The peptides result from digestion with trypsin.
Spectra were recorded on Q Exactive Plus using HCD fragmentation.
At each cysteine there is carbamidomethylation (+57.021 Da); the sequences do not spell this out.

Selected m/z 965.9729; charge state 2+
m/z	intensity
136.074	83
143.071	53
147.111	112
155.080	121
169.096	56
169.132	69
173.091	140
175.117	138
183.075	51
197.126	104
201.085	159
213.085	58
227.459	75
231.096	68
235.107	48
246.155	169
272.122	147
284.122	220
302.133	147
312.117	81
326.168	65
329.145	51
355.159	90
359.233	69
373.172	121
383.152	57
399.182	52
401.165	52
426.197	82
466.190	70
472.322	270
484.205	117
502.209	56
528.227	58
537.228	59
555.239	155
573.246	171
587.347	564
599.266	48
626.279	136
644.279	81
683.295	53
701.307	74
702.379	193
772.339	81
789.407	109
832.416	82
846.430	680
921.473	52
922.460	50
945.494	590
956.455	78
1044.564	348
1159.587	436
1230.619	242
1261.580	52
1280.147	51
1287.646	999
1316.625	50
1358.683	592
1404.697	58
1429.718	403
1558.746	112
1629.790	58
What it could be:
- ATEAEAAGADVVGSDDLIAR - 99%
Modifications: none; Formula: C79H131N23O33; Monoisotopic mass: 1929.9280 Da; Precursor error: +1.7 ppm; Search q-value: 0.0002; Observed mass: 1929.931 Da; Residues the ladder does not order: A1-T2
Ions assigned:
155.080  b2-H2O+
173.091  b2+
175.117  y1+
183.075  EA-H2O internal
201.085  EA internal
213.085  TE-H2O internal
231.096  TE internal
246.155  y2+
272.122  AEA internal
284.122  b3-H2O+
302.133  b3+
329.145  EAAG internal
355.159  b4-H2O+
359.233  y3+
373.172  b4+
401.165  EAEA internal
472.322  y4+
484.205  b5-H2O+
502.209  b5+
555.239  b6-H2O+
573.246  b6+
587.347  y5+
626.279  b7-H2O+
644.279  b7+
683.295  b8-H2O+
701.307  b8+
702.379  y6+
772.339  b9+
789.407  y7+
846.430  y8+
945.494  y9+
1044.564  y10+
1159.587  y11+
1230.619  y12+
1287.646  y13+
1358.683  y14+
1429.718  y15+
1558.746  y16+
1629.790  y17+